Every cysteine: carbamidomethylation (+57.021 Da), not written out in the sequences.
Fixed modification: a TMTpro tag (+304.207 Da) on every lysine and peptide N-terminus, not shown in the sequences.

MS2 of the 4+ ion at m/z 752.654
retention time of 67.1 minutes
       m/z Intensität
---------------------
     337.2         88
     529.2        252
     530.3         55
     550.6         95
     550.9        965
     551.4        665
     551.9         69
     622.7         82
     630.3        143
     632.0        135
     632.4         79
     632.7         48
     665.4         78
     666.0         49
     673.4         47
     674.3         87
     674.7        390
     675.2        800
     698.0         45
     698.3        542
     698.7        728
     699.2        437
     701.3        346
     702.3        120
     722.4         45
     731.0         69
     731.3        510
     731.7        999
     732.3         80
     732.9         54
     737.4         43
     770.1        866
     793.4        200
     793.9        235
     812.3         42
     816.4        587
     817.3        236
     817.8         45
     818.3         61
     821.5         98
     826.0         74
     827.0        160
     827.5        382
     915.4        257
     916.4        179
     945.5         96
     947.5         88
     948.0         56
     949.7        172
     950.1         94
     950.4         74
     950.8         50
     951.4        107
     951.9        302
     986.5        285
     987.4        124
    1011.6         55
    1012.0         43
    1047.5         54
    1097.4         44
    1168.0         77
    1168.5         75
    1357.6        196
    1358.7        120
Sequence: RPDLPKGYDGWQAVDATPQER
P(correct): 0.99
Modified residues: only the fixed ones
Molecular formula: C121[13C]14H209N33[15N]4O40
Monoisotopic mass: 3006.5809 Da
Explained intensity: 52%
Bond coverage: 10 of 20
Neutral mass: 3006.587 Da
Peak labels: b3^2 at 337.2 | y4 at 529.2 | y5 at 630.3 | b11^3 at 632.0 | b3 at 673.4 | b12^3 at 674.7 | b13^3 at 698.7 | y6 at 701.3 | y6 13C at 702.3 | b14^3 at 731.7 | b15^3 at 770.1 | b16^3 at 793.4 | y7 at 816.4 | y7 13C at 817.3 | b9^2 at 826.0 | b17^3 at 827.5 | y8 at 915.4 | y8 13C at 916.4 | b20^3 at 945.5 | b11^2 at 947.5 | y9 at 986.5 | y9 13C at 987.4 | b12^2 at 1011.6 | b13^2 at 1047.5 | y18^2 at 1168.0 | y12 at 1357.6 | y12 13C at 1358.7

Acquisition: The biological source of the sample is Macaca mulatta. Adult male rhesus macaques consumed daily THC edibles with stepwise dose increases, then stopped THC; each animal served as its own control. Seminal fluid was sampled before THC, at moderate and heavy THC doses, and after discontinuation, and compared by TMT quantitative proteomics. The sample: run type: fraction series; material: seminal fluid; mixed conditions: pre-THC, moderate THC, heavy THC and post-discontinuation samples plus pooled reference. The peptides result from digestion with trypsin. Which instrument? Orbitrap Fusion. Fragments were measured at unit resolution, so match them within 0.5 m/z.